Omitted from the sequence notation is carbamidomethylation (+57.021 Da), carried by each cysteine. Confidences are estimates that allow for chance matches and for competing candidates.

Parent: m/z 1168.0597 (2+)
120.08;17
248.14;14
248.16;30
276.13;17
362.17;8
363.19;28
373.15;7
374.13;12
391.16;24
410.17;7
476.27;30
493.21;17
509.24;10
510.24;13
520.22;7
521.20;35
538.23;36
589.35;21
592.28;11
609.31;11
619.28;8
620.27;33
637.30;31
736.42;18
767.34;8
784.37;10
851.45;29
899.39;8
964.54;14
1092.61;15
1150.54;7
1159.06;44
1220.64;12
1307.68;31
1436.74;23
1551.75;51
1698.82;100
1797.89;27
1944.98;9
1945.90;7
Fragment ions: 248.16 = y2; 363.19 = y3; 476.27 = y4; 589.35 = y5; 736.42 = y6; 851.45 = y7; 964.54 = y8; 1092.61 = y9; 1220.64 = y10; 1307.68 = y11; 1436.74 = y12; 1551.75 = y13; 1698.82 = y14; 1797.89 = y15; 1944.98 = y16; 276.13 = b2; 391.16 = b3; 538.23 = b4; 637.30 = b5; 784.37 = b6; 899.39 = b7; 373.15 = b3-H2O; 374.13 = b3-NH3; 520.22 = b4-H2O; 521.20 = b4-NH3; 619.28 = b5-H2O; 620.27 = b5-NH3; 767.34 = b6-NH3; 248.14 = a2; 510.24 = a4; 609.31 = a5; 1159.06 = p-H2O^2; 362.17 = int(DFV); 410.17 = int(FDF); 509.24 = int(FDFV); 120.08 = imm(F)
Suggested sequence: QFDFVFDESQQIDFLLDTK
Est. probability: 0.99
PTMs: none
Mass error: -0.3 ppm
Cleavages seen: 16 of 18
Source protein: Pre-mRNA-splicing factor ATP-dependent RNA helicase-like protein cdc28 (cdc28, Q10752)
Species: Schizosaccharomyces pombe
Neutral mass: 2334.105 Da
Residues whose order the peaks leave open: Q1-F2, T18-K19

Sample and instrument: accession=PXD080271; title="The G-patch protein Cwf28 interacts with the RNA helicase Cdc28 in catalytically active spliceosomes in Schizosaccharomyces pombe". Sample from Schizosaccharomyces pombe. Experimental condition: strain: h- cwf28-TAP::KanMX4; genotype: Cwf28 C-terminally TAP-tagged; material: tandem affinity purification eluate from cells; treatment: bait: Cwf28-TAP; medium: YE + 5S, 32 °C; extract: tandem affinity purification, tryptic digest. Protease: trypsin. These are HCD spectra acquired on LTQ Orbitrap Elite.